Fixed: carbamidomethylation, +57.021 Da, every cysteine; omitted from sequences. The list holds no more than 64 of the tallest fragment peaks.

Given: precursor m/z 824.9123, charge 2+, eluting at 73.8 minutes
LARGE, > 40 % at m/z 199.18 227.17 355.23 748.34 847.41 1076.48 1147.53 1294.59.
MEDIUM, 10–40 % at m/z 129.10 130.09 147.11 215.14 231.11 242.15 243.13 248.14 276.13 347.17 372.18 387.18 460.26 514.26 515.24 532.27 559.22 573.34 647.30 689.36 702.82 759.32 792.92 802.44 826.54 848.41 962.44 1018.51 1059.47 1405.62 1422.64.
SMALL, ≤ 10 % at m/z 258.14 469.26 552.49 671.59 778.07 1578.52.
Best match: IIQFANDVTDQQEK
Confidence: very strong
Chemical formula: C71H113N19O26 | Monoisotopic mass: 1647.8104 Da | Matched intensity: 80% | Bonds covered: 10 of 13 | Taxon: Bacillus atrophaeus | Order taken from the database: Q11-E13
What each peak is:
y1	147.11
y4	532.27
y5	647.30
y6	748.34
y7	847.41
y8	962.44
y9	1076.48
y10	1147.53
y11	1294.59
y12	1422.64
b2	227.17
b3	355.23
b5	573.34
y1-H2O	129.10
y1-NH3	130.09
y2-H2O	258.14
y3-NH3	387.18
y4-H2O	514.26
y4-NH3	515.24
y9-NH3	1059.47
y12-NH3	1405.62
y12-H2O++	702.82
a2	199.18
int IQ	242.15
int QF-CO	248.14
int QF	276.13
int QFA	347.17
int IQFA	460.26

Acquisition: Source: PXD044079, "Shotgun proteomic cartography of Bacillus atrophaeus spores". Taxonomy: Bacillus atrophaeus ATCC 9372. Experimental condition: strain: ATCC 9372; material: spores; extract: SDS-PAGE single band, trypsin digest. Peptides were produced with trypsin as the protease. Run on Q Exactive HF.